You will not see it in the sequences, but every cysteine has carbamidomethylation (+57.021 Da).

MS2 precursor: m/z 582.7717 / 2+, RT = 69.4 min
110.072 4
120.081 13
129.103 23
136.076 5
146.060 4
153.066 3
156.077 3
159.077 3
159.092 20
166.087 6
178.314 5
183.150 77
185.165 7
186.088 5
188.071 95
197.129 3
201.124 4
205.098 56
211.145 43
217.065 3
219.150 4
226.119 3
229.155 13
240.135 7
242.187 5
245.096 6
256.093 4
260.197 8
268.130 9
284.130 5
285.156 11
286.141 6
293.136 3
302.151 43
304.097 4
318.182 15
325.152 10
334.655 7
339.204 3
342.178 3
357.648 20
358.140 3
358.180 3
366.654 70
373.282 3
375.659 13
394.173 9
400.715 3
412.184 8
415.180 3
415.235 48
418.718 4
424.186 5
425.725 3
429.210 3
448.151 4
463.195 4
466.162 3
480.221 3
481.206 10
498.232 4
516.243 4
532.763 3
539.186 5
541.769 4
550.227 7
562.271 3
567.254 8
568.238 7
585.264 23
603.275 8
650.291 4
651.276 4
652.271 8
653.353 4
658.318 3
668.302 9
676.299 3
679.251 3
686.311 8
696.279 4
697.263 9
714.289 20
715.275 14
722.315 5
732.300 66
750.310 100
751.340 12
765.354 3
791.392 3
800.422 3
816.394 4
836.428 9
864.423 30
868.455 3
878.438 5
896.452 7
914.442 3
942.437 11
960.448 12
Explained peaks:
- 159.09: immonium W
- 186.09: b2
- 205.10: y1
- 268.13: b3-NH3
- 285.16: b3
- 318.18: y2
- 325.15: b4-NH3
- 342.18: b4
- 358.18: internal-M(+15.99)PL
- 412.18: b5-NH3
- 415.24: y3
- 429.21: b5
- 498.23: b6-H2O
- 516.24: b6
- 562.27: y4
- 585.26: b7-H2O
- 603.28: b7
- 686.31: b8-CH4SO
- 722.32: a8
- 732.30: b8-H2O
- 750.31: b8
- 816.39: y8-CH4SO
- 896.45: b10-CH4SO
- 942.44: b10-H2O
- 960.45: b10
Sequence: QGVGSSSM(+15.99)PLW (confident)
Calculated mass: 1163.5281 Da; Mass error: +0.6 ppm; Explained intensity: 37%; Bond coverage: 9 of 10; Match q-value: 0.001; Source protein: Vesicular integral-membrane protein VIP36 (LMAN2, Q12907); Neutral mass: 1163.529 Da

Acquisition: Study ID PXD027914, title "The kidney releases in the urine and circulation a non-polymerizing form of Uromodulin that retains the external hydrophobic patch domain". Taxonomy: Homo sapiens. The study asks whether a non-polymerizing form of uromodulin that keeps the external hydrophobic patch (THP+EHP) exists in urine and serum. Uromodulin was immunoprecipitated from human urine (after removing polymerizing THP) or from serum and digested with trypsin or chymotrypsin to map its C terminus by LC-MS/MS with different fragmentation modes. Sample details: method: Orbitrap Fusion Lumos, chymotrypsin digest, EThcD. Peptides were produced with chymotrypsin as the protease. The technique used to fragment the peptides was HCD.